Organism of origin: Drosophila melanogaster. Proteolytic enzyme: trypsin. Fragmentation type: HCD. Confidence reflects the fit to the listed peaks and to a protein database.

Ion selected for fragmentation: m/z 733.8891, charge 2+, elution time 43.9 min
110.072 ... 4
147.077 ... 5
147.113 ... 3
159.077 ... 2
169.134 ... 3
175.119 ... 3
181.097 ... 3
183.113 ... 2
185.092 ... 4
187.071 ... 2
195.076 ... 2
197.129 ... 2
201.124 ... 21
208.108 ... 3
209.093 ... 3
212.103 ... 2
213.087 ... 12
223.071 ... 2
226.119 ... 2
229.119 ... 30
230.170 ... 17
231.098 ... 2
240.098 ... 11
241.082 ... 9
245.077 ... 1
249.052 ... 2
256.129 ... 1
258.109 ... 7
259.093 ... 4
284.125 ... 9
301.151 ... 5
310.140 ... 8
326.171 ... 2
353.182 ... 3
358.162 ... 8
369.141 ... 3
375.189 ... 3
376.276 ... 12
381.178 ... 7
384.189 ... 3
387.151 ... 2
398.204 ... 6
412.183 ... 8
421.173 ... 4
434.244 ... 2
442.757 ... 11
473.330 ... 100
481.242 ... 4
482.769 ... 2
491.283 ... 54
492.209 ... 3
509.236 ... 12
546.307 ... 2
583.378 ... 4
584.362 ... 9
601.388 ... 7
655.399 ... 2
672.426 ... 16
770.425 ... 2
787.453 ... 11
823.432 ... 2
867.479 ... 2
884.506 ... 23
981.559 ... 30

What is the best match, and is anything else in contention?
VEEQPPDAQPK[+229.1629] (very high)

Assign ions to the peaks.
473.330 = y(2) | 491.283 = y(7)^2+ | 981.559 = y(7) | 229.119 = b(2) | 884.506 = y(6) | 201.124 = a(2) | 230.170 = tag ion | 672.426 = y(4) | 509.236 = int. PPDAQ | 376.276 = y(1) | 213.087 = int. PD | 442.757 = y(6)^2+ | 787.453 = y(5) | 240.098 = int. EQ-18 | 241.082 = int. EE-18 | 284.125 = int. PDA | 584.362 = y(3)-17 | 358.162 = b(3) | 412.183 = int. PDAQ | 310.140 = int. PPD | 258.109 = int. EQ | 601.388 = y(3) | 381.178 = int. PPDA | 583.378 = y(3)-18 | 185.092 = int. PD-28 | 259.093 = int. EE | 369.141 = int. EEQ-18 | 387.151 = int. EEQ | 187.071 = int. DA | 770.425 = y(5)-17 | 434.244 = y(6)-17^2+ | 867.479 = y(6)-17 | 655.399 = y(4)-17 | 546.307 = y(8)-18^2+ | 226.119 = int. QP | 231.098 = int. EE-28 | 159.077 = int. DA-28 | 482.769 = y(7)-17^2+

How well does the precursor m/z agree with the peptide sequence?
Calculated m/z 733.8881 implies an error of +1.4 ppm.